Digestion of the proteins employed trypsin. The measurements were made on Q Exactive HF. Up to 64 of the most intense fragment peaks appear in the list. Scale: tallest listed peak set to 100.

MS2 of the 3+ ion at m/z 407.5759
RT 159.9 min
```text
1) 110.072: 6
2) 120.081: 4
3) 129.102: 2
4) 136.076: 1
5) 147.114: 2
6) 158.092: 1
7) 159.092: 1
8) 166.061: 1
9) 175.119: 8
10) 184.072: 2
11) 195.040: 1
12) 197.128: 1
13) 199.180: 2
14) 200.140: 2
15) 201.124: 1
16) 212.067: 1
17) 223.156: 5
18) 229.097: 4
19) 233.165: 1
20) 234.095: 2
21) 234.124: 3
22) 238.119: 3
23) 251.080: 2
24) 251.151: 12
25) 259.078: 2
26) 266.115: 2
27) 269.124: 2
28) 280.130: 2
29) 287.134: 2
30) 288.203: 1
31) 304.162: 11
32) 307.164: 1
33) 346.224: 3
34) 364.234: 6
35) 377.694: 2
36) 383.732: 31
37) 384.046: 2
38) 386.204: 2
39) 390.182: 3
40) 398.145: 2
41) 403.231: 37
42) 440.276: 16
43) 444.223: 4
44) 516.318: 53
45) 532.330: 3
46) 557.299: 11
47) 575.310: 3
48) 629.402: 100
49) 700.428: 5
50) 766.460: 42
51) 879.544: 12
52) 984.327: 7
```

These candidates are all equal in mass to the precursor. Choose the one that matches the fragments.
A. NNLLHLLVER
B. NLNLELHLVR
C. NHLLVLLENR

Pick A, NNLLHLLVER. How many b and y ions does each candidate match? 10 for A, 5 for B and 1 for C.

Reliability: near certain, 99%
Labelled peaks: 110.072 imm H, 158.092 y1-NH3, 175.119 y1, 212.067 b2-NH3, 223.156 int LH-CO, 229.097 b2, 251.151 int LH, 287.134 y2-NH3, 304.162 y2, 364.234 int LLH, 383.732 y6++, 386.204 y3-NH3, 403.231 y3, 440.276 y7++, 516.318 y4, 629.402 y5, 766.460 y6, 879.544 y7